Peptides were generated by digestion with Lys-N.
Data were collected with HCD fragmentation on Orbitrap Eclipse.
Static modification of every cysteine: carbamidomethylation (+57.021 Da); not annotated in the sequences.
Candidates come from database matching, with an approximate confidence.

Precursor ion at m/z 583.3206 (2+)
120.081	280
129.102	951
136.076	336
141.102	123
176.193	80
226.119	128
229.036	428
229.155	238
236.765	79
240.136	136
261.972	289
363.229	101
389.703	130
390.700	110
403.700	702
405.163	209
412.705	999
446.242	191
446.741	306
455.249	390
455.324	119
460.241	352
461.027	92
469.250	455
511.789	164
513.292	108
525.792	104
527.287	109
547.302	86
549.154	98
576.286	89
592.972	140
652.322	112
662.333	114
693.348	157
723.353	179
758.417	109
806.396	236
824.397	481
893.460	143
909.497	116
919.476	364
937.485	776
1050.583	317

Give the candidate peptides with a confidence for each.
KEWAHATIIP, 99%

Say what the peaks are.
229.16: y2
652.32: b5
723.35: b6
824.40: b7
412.71: b7^2
937.49: b8
469.25: b8^2
1050.58: b9
525.79: b9^2
240.14: b2-H2O
806.40: b7-H2O
403.70: b7-H2O^2
919.48: b8-H2O
460.24: b8-H2O^2
909.50: a8

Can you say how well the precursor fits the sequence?
Calculated m/z 583.3218 implies an error of -2.1 ppm.

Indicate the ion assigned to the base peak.
Peak at m/z 412.705, assigned b7^2: the first 7 residues (KEWAHAT), charge 2+.